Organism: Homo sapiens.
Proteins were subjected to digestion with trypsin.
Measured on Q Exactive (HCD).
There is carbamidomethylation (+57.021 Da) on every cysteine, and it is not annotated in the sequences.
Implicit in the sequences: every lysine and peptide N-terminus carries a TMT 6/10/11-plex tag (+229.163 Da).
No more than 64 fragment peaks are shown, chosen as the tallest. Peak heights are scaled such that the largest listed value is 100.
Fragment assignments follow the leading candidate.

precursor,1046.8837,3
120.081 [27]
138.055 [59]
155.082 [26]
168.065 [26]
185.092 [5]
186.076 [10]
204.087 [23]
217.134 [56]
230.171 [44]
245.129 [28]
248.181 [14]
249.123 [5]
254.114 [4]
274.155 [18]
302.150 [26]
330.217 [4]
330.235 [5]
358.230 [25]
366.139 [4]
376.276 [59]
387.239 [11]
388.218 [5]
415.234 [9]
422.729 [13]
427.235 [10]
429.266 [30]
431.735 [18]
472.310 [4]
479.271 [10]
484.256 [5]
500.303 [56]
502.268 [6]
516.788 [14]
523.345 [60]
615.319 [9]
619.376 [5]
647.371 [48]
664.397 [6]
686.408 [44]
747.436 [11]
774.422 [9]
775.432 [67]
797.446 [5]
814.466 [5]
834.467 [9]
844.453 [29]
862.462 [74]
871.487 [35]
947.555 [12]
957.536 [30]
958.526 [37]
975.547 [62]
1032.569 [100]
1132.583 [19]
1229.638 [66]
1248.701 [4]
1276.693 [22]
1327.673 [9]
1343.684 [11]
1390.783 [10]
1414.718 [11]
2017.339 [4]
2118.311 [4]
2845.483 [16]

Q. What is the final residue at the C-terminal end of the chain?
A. Lysine, i.e. K.

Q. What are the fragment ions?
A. 1032.569 b(8)+; 862.462 b(6)+; 775.432 b(5)+; 1229.638 y(9)+; 975.547 b(7)+; 523.345 y(2)+; 376.276 y(1)+; 500.303 b(3)+; 217.134 PF-CO internal; 647.371 b(4)+; 686.408 y(3)+; 230.171 cleaved tag; 958.526 y(6)+; 871.487 y(5)+; 429.266 b(2)+; 957.536 b(7)-H2O+; 844.453 b(6)-H2O+; 245.129 PF internal; 120.081 imm F; 155.082 GP internal; 302.150 GPF internal; 358.230 b(1)+; 1276.693 b(10)+; 1132.583 y(8)+; 947.555 a(7)+; 1343.684 y(10)+; 747.436 a(5)+; 1414.718 y(11)+; 415.234 LGPF internal; 615.319 y(9)++; 834.467 a(6)+; 814.466 y(4)+; 330.235 a(1)+; 619.376 a(4)+; 249.123 TF internal; 797.446 y(4)-NH3+; 185.092 PS internal; 472.310 a(3)+; 1248.701 a(10)+

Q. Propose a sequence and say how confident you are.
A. QAAFQSLGPFISTFANPSSSGQYFK
Assignment confidence: 0.99

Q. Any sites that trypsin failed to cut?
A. No.

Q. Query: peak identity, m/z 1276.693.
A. The ion b(10)+ accounts for m/z 1276.693: the first 10 residues (QAAFQSLGPF), charge 1+.

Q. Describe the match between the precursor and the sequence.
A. By calculation the m/z is 1046.8815, which means an error of +2.1 ppm.

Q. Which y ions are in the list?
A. y1, y2, y3, y4, y5, y6, y8, y9, y10 and y11.